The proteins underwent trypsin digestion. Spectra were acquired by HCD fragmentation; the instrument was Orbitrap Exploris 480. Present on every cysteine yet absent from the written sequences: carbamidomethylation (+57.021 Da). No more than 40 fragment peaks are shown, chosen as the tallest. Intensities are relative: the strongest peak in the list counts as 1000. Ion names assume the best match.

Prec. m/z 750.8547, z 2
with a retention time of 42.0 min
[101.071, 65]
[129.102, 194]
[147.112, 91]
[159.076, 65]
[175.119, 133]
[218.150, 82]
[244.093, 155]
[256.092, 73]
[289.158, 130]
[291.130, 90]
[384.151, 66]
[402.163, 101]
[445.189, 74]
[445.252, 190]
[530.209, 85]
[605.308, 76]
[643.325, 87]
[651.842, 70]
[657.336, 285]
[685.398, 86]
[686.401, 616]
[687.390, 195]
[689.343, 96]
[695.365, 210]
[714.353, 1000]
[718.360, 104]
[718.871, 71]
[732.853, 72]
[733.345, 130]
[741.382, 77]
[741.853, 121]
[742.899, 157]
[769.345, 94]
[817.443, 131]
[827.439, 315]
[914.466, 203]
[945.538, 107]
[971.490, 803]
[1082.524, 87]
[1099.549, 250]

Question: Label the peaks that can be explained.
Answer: 175.119 (y1+ +R) | 445.252 (y4+ +GVN) | 657.336 (y6+ +PD) | 714.353 (y7+ +G) | 827.439 (y8+ +L) | 914.466 (y9+ +S) | 971.490 (y10+ +G) | 1099.549 (y11+ +Q) | 159.076 (b2+ +GT) | 402.163 (b4+ +DQ) | 1082.524 (y11-NH3+) | 605.308 (y12-H2O++) | 256.092 (b3-H2O+) | 384.151 (b4-H2O+) | 769.345 (b8-H2O+) | 741.853 (prec-H2O++) | 244.093 (DQ internal) | 101.071 (Imm-Q)

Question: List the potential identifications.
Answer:
- GTDQQGSLGPDGVNR (prob. 0.99)